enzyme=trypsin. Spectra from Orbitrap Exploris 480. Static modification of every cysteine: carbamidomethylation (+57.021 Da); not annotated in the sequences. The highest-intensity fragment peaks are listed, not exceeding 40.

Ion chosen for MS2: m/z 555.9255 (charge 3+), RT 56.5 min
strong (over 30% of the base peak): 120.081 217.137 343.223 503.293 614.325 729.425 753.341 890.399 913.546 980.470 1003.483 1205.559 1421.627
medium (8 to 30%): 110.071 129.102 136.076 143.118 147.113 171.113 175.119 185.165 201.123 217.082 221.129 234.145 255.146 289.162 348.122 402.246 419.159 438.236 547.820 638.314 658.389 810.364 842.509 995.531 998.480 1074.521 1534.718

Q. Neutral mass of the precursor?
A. That works out to 1664.755 Da: (m/z − 1.00728) × 3.

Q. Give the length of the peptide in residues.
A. The peptide has 15 residues.

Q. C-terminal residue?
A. K, that is, lysine.

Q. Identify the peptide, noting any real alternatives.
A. MLSEMAIHDAEGFSK
Probability: 0.99
Lower-ranked matches: -

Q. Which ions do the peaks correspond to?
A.
- imm(H), 110.071
- imm(F), 120.081
- y1-H2O, 129.102
- y1, 147.113
- internal LS, 201.123
- internal SE, 217.082
- a2, 217.137
- y2, 234.145
- internal SEM, 348.122
- internal SEMA, 419.159
- y4, 438.236
- y6, 638.314
- y7, 753.341
- y8, 890.399
- y9, 1003.483
- y10, 1074.521
- y11, 1205.559
- y13, 1421.627
- y14, 1534.718

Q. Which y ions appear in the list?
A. y1, y2, y4, y6, y7, y8, y9, y10, y11, y13 and y14.

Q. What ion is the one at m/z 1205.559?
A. It is y11 at m/z 1205.559: the last 11 residues (MAIHDAEGFSK), charge 1+.

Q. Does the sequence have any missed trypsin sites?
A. The peptide contains none.

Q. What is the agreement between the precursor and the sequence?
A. Calculation gives m/z 555.9252, hence an error of +0.5 ppm.